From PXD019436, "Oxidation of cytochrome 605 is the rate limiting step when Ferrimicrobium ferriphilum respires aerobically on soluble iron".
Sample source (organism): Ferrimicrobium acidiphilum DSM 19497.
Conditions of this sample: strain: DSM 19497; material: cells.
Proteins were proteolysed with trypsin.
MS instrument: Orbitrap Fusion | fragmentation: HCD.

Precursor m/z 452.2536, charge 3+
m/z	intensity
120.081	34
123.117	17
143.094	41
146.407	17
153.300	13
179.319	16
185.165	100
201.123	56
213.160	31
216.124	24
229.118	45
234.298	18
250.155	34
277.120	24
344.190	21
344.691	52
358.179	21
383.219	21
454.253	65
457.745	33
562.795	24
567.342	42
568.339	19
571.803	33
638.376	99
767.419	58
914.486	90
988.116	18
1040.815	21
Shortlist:
1. LVEVFEALAHAR - 0.99
Chemical formula: C62H99N17O17; Calculated mass: 1353.7405 Da; Intensity explained: 70%; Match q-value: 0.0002; Source protein: Putative formate dehydrogenase (FEAC_13830, A0A0D8FUU6); Residues: 529-540; Precursor neutral mass: 1353.739 Da
Labelled peaks:
m/z 120.08: imm. F
m/z 185.17: a2
m/z 201.12: internal VE-CO
m/z 213.16: b2
m/z 229.12: internal VE
m/z 277.12: internal FE
m/z 383.22: y3
m/z 454.25: y4
m/z 457.75: y8²⁺
m/z 562.80: y10-H2O²⁺
m/z 567.34: y5
m/z 571.80: y10²⁺
m/z 638.38: y6
m/z 767.42: y7
m/z 914.49: y8